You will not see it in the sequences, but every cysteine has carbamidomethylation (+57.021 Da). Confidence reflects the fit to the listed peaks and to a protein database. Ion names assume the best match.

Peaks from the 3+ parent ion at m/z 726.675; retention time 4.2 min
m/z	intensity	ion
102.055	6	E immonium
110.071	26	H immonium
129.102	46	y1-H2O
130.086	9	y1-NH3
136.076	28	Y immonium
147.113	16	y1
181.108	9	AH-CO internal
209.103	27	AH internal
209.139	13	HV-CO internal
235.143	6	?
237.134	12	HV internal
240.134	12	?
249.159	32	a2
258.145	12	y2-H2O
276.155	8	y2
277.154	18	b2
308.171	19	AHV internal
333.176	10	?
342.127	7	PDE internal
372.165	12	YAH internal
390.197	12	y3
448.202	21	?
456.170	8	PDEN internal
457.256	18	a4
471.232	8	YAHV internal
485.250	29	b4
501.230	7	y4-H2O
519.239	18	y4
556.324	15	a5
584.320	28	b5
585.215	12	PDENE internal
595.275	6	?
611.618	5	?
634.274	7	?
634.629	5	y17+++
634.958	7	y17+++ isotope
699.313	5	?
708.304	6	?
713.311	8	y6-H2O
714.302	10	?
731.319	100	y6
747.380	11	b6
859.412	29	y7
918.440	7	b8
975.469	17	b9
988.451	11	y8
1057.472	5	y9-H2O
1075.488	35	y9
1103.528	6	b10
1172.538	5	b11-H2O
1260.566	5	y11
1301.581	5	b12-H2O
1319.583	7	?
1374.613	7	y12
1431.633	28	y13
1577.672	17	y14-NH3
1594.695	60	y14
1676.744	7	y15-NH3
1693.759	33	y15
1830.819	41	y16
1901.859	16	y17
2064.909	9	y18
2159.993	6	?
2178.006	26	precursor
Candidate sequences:
  LYAHVYGNGQSEKPDENEK (high)
Molecular formula: C94H140N26O34
Calculated monoisotopic mass: 2177.0025 Da
Cleavages seen: 17 of 18
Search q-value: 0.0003

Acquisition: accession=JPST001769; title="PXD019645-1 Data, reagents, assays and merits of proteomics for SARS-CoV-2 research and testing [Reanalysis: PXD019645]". Proteolytic enzyme: trypsin. Spectrometer: Orbitrap Fusion Lumos.